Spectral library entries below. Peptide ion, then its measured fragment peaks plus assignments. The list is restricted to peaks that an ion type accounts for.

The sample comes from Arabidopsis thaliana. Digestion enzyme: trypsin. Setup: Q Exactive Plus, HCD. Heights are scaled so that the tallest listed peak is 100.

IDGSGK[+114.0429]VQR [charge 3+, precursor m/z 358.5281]
[117.066]=7 [int. GS-28],
[127.050]=5 [int. GS-18],
[145.061]=21 [int. GS],
[173.056]=23 [int. DG],
[175.119]=64 [y1],
[201.123]=27 [a2],
[229.118]=25 [b2],
[242.077]=7 [int. DGS-18],
[258.145]=4 [a3],
[260.088]=8 [int. DGS],
[286.150]=8 [y2-17],
[303.177]=71 [y2],
[322.696]=22 [y4^2+],
[351.207]=14 [y5^2+],
[369.191]=7 [int. SGK[+114.0429]-18],
[385.219]=4 [y3-17],
[385.717]=20 [y6-18^2+],
[387.198]=7 [int. SGK[+114.0429]],
[394.722]=45 [y6^2+],
[402.246]=100 [y3],
[414.228]=8 [y7-18^2+],
[414.720]=11 [y7-17^2+],
[423.233]=11 [y7^2+],
[444.222]=4 [int. GSGK[+114.0429]],
[471.742]=9 [y8-18^2+],
[480.749]=13 [y8^2+],
[644.383]=29 [y4],
[684.382]=5 [y5-17],
[701.404]=43 [y5],
[788.434]=14 [y6]
Chance of being right: 99%

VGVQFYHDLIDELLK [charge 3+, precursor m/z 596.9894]
[101.071]=12 [Q immonium],
[110.071]=11 [H immonium],
[120.080]=31 [F immonium],
[129.102]=39 [a2],
[130.085]=14 [y1-17],
[136.075]=26 [Y immonium],
[147.112]=28 [y1],
[157.096]=31 [b2],
[228.133]=12 [int. VQ],
[245.076]=4 [int. DE],
[256.163]=6 [b3],
[260.194]=18 [y2],
[276.130]=5 [int. QF],
[285.154]=20 [int. GVQ],
[301.126]=4 [int. YH],
[373.278]=5 [y3],
[432.222]=7 [int. GVQF],
[448.197]=4 [int. FYH],
[502.319]=14 [y4],
[548.302]=19 [y9^2+],
[617.345]=11 [y5],
[629.834]=12 [y10^2+],
[703.368]=26 [y11^2+],
[730.434]=13 [y6],
[758.389]=25 [y12-18^2+],
[758.885]=46 [y12-17^2+],
[767.397]=26 [y12^2+],
[816.928]=16 [y13^2+],
[836.929]=5 [y14-17^2+],
[843.511]=10 [y7],
[845.439]=100 [y14^2+],
[958.541]=20 [y8],
[1095.597]=22 [y9],
[1258.659]=13 [y10],
[1405.720]=7 [y11]
Chance of being right: 99%

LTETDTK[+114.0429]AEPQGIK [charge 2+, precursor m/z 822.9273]
[147.113]=24 [y1],
[187.144]=16 [a2],
[197.128]=26 [b2-18],
[215.138]=23 [b2],
[231.096]=16 [int. TE],
[317.218]=12 [y3],
[326.170]=19 [b3-18],
[542.330]=100 [y5],
[651.341]=21 [y11^2+],
[671.368]=26 [y6],
[742.407]=58 [y7],
[757.376]=14 [y13-18^2+],
[766.385]=37 [y13^2+],
[813.922]=30 [parent-18^2+],
[984.542]=32 [y8],
[1085.587]=32 [y9],
[1103.511]=21 [b9],
[1200.607]=26 [y10],
[1301.655]=23 [y11]
Chance of being right: 99%

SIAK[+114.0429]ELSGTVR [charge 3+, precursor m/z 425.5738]
[102.055]=5 [E immonium],
[173.128]=100 [a2],
[175.119]=25 [y1],
[201.123]=30 [b2],
[244.165]=12 [a3],
[432.256]=15 [y4],
[502.279]=7 [y8^2+],
[519.289]=32 [y5],
[537.796]=6 [y9^2+],
[632.372]=15 [y6],
[761.413]=23 [y7]
Chance of being right: 99%

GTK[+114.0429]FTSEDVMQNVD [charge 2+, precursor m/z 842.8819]
[104.053]=30 [M immonium],
[120.081]=100 [F immonium],
[233.113]=37 [y2],
[347.155]=30 [y3],
[383.202]=37 [b3-18],
[401.212]=67 [b3],
[649.327]=42 [b5],
[718.307]=49 [b12-17^2+],
[726.819]=50 [b12^2+],
[980.429]=29 [b8],
[1079.493]=67 [b9],
[1210.538]=54 [b10]
Chance of being right: 99%